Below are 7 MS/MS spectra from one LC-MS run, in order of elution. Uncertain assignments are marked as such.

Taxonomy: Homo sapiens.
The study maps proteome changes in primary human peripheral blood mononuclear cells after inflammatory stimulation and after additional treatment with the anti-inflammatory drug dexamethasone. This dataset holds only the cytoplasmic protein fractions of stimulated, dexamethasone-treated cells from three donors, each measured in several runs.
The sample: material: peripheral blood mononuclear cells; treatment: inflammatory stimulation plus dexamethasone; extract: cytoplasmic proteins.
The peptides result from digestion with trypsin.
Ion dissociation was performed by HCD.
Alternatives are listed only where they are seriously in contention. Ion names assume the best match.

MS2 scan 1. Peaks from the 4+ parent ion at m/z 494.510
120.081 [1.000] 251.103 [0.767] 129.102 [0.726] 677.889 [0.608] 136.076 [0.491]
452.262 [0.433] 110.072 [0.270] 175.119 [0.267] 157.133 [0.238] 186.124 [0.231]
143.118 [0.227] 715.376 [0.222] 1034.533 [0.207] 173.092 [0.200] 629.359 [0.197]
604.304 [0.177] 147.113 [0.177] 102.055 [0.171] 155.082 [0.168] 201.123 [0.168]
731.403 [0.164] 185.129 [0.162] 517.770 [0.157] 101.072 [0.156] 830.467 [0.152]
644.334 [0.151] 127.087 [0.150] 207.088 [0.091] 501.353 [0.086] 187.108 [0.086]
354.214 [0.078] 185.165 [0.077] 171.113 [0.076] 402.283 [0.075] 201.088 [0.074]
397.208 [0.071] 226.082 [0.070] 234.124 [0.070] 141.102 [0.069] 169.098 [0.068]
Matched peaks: 251.103 is a2 | 677.889 is y12 2+ | 136.076 is imm Y | 452.262 is y12 3+ | 175.119 is y1 | 629.359 is y11 2+ | 102.055 is imm E | 731.403 is y6 | 101.072 is imm Q | 830.467 is y7 | 501.353 is y4 | 402.283 is y3 | 397.208 is int PGIE
Leading candidate: DYQN(+0.98)VPGIEKVDDVVKR
Match probability: 50%
Competing matches: DYQ(+0.98)NVPGIEKVDDVVKR (35%); DYQNVPGIEKVDDVVKR selected as M+1 (5%)
Protein: Small ribosomal subunit protein uS15m (MRPS15, P82914)

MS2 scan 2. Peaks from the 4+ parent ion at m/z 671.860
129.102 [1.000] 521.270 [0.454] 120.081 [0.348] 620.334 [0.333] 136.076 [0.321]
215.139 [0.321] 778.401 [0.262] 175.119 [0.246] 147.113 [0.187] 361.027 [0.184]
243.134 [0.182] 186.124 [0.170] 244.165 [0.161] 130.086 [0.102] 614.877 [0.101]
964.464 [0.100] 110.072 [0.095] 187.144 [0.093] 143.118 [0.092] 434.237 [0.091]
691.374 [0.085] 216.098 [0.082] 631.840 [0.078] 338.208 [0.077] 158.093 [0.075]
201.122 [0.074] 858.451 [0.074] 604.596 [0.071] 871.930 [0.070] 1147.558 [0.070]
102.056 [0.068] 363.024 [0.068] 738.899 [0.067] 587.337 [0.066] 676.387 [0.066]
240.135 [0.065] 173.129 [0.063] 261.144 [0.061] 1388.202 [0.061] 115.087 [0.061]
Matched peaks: 521.270 is y5 | 620.334 is y6 | 215.139 is a2 | 778.401 is y8 | 175.119 is y1 | 243.134 is b2 | 964.464 is y10 | 434.237 is y4 | 691.374 is y7 | 338.208 is b3-H2O | 158.093 is y1-NH3 | 102.056 is a1 | 738.899 is b15-NH3 2+ | 240.135 is int PAA
Leading candidate: EILAGKPAAQKSPSDLLDASAVSATSR selected as M+1
Match probability: 65%
Competing matches: EILAGKPAAQ(+0.98)KSPSDLLDASAVSATSR (20%)
The extra dalton could be deamidation or an isotope peak.
Protein: Syntaxin-10 (STX10, O60499)

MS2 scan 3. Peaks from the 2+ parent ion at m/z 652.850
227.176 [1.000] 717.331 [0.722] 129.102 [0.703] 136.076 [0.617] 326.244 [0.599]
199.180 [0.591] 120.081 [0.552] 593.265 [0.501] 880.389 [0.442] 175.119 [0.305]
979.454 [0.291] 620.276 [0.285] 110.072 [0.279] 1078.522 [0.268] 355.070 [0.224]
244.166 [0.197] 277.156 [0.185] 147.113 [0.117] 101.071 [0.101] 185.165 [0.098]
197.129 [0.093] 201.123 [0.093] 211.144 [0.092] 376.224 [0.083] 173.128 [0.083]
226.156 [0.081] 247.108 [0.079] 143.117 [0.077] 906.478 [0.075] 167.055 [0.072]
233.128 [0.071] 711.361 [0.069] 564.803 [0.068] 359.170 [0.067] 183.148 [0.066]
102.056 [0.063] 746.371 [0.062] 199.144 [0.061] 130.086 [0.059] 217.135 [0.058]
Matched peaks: 129.102 is y1-H2O | 136.076 is imm Y | 147.113 is y1 | 102.056 is a1 | 130.086 is y1-NH3
Leading candidate: EPVVYPWMRK
Match probability: 55%
Competing matches: LSNGADILFEPK selected as M+1 (5%)
More than one peptide fits the precursor and some of the fragments.

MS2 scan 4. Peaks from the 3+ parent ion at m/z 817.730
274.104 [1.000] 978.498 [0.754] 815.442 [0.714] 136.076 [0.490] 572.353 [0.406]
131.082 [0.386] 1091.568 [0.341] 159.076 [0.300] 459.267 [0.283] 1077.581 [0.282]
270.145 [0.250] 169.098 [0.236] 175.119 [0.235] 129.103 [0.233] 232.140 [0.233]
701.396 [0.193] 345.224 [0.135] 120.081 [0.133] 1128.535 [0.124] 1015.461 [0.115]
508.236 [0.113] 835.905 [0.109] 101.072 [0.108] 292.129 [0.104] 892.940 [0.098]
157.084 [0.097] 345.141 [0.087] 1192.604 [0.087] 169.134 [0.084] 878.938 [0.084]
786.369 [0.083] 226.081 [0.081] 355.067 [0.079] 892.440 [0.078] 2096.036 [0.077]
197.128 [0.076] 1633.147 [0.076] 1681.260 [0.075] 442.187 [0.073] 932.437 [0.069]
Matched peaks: 274.104 is b3 | 978.498 is y8 | 815.442 is y7 | 136.076 is imm Y | 572.353 is y5 | 131.082 is a2 | 159.076 is b2 | 459.267 is y4 | 169.098 is int AP | 175.119 is y1 | 232.140 is y2 | 701.396 is y6 | 345.224 is y3 | 101.072 is imm Q | 292.129 is int YQ | 345.141 is b4 | 878.938 is y15-H2O 2+ | 442.187 is b5
Leading candidate: SADAPAYQQGQNQLYNELNLGR selected as M+1
Match probability: 90%
Molecular formula: C104H160N32O37 | Intensity explained: 68% | Protein: T-cell surface glycoprotein CD3 zeta chain (CD247, P20963)

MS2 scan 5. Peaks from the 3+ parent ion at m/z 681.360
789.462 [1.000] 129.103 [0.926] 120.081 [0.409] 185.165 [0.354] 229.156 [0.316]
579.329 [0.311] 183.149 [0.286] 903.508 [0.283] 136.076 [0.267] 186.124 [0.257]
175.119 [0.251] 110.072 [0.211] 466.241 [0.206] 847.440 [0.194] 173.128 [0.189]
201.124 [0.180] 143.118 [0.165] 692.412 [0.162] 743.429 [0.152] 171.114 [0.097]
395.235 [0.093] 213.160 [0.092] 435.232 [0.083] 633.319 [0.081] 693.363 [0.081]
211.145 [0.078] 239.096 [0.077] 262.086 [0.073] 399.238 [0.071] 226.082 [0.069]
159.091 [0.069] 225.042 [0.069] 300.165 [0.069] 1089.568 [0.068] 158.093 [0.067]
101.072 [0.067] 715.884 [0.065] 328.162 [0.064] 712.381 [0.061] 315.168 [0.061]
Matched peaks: 789.462 is y6 | 129.103 is a2 | 579.329 is y4 | 183.149 is int PL-CO | 903.508 is y7 | 136.076 is imm Y | 186.124 is a3 | 175.119 is y1 | 466.241 is y3 | 143.118 is int GL-CO | 692.412 is y5 | 171.114 is int GL | 395.235 is y6 2+ | 693.363 is b10-H2O | 211.145 is int PL | 300.165 is a5 | 1089.568 is y9 | 158.093 is y1-NH3 | 101.072 is imm Q | 328.162 is b5
Leading candidate: VGGGGVGGGLLEN(+0.98)ANPLIYQR
Match probability: 90%
Molecular formula: C89H144N26O29 | Intensity explained: 63% | Protein: Cytosolic iron-sulfur assembly component 2B (CIAO2B, Q9Y3D0)

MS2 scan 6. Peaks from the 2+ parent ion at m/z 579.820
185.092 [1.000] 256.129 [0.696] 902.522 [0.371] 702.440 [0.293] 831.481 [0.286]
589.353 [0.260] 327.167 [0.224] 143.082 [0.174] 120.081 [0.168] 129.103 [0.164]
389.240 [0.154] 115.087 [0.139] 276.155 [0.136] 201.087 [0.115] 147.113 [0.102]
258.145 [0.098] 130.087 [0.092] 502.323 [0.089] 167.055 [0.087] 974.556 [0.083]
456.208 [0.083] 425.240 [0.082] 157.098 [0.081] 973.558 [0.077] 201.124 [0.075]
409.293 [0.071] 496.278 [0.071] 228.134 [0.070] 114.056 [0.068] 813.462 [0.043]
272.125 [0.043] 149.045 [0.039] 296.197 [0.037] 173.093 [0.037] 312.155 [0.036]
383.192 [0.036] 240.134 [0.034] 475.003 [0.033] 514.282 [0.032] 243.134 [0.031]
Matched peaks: 902.522 is y8 | 702.440 is y6 | 831.481 is y7 | 589.353 is y5 | 129.103 is y1-H2O | 389.240 is y3 | 276.155 is y2 | 147.113 is y1 | 258.145 is y2-H2O | 130.087 is y1-NH3 | 502.323 is y4 | 974.556 is y9 isotope | 973.558 is y9 | 272.125 is int AAE | 514.282 is y10-NH3 2+
Leading candidate: (+43.01)-AAAAELSLLEK
Match probability: 99%
Molecular formula: C50H87N13O18 | Intensity explained: 39% | Protein: Eukaryotic translation elongation factor 1 epsilon-1 (EEF1E1, O43324)

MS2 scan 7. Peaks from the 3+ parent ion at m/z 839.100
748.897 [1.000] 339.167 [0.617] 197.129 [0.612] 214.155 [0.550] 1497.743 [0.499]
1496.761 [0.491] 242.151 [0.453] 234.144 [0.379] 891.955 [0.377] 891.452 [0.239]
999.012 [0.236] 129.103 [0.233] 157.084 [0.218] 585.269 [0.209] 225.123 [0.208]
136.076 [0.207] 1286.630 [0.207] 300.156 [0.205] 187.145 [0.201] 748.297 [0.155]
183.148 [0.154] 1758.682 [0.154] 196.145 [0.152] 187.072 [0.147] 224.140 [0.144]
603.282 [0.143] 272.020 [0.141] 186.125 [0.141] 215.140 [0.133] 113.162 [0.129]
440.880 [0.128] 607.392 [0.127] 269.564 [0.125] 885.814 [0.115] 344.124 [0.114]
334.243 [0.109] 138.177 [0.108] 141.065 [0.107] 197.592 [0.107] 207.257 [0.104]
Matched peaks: 748.897 is y13 2+ | 339.167 is b3-NH3 | 197.129 is int VP | 214.155 is a2 | 1496.761 is y13 | 242.151 is b2 | 234.144 is y2 | 891.955 is y16 2+ isotope | 891.452 is y16 2+ | 129.103 is y1-H2O | 225.123 is b2-NH3 | 136.076 is imm Y | 1286.630 is y11 | 300.156 is int IGE | 187.145 is int TI-CO | 187.072 is int GE | 224.140 is b2-H2O | 603.282 is b5-NH3 | 215.140 is int TI
Leading candidate: QLNYTIGEVPISFVDRVYGESK selected as M+1
Match probability: 55%